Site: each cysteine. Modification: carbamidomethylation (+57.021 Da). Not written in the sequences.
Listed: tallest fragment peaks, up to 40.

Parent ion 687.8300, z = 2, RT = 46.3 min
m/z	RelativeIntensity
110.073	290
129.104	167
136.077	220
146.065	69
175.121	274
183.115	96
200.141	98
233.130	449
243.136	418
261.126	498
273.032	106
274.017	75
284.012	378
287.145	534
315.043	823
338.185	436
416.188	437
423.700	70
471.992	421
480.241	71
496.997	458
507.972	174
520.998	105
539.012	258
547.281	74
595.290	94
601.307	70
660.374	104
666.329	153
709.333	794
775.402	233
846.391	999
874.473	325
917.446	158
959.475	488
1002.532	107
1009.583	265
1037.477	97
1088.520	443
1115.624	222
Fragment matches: 175.121 -> y1 | 338.185 -> y2 | 595.290 -> y4 | 709.333 -> y5 | 846.391 -> y6 | 423.700 -> y6++ | 959.475 -> y7 | 480.241 -> y7++ | 1088.520 -> y8 | 601.307 -> y9++ | 287.145 -> b2 | 416.188 -> b3 | 666.329 -> b5 | 1037.477 -> b8 | 146.065 -> a1 | 243.136 -> int. IE | 110.073 -> imm. H | 136.077 -> imm. Y
Assignment: [Acetyl]-MIELHNQEYR, probability 0.99
Modified residues: acetylation on the N-terminus; Formula: C59H91N17O19S; Intensity explained: 52%; Bonds covered: 8 of 9; Source protein: Procathepsin L (CTSL, P07711); Neutral mass: 1373.645 Da; Residues the ladder does not order: Q7-E8

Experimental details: Biological source: Homo sapiens. The digest was prepared with trypsin. Ion dissociation was performed by HCD.